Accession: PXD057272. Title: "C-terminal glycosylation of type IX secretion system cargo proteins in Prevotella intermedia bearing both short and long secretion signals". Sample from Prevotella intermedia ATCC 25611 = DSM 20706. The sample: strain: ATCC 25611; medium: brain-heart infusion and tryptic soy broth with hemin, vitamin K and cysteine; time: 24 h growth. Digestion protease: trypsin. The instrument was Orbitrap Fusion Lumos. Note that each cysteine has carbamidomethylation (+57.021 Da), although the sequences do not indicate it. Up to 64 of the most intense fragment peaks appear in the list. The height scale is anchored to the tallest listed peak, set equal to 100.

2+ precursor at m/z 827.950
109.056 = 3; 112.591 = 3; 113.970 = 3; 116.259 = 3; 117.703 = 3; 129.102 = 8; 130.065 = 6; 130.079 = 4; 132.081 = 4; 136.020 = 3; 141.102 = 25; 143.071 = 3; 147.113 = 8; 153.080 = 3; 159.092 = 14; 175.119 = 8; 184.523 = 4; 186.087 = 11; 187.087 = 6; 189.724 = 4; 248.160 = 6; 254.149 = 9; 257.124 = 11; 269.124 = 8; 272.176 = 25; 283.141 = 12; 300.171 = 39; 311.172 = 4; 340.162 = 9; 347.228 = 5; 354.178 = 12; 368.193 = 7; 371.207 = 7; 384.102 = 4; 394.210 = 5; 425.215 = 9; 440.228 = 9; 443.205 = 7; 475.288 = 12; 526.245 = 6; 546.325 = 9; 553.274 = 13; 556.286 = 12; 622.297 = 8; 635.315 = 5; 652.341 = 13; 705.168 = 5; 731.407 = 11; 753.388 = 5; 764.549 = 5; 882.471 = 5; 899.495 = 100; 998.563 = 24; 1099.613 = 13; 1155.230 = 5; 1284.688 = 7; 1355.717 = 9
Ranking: {"LWANATVPANAAQVTK": "99%"}
Elemental formula: C74H119N21O22 | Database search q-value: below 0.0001 | Precursor neutral mass: 1653.885 Da | Order taken from the database: L1-W2, N4-A5, P8-A9, N10-A11
Peak assignments:
m/z 147.11: y(1)
m/z 248.16: y(2)
m/z 347.23: y(3)
m/z 475.29: y(4)
m/z 546.33: y(5)
m/z 731.41: y(7)
m/z 899.50: y(9)
m/z 998.56: y(10)
m/z 1099.61: y(11)
m/z 1284.69: y(13)
m/z 1355.72: y(14)
m/z 300.17: b(2)
m/z 371.21: b(3)
m/z 556.29: b(5)
m/z 129.10: y(1)-H2O
m/z 882.47: y(9)-NH3
m/z 272.18: a(2)
m/z 186.09: internal AN
m/z 257.12: internal ANA
m/z 283.14: internal PAN
m/z 354.18: internal PANA
m/z 425.22: internal PANAA
m/z 443.21: internal WANA
m/z 553.27: internal PANAAQ
m/z 159.09: immonium W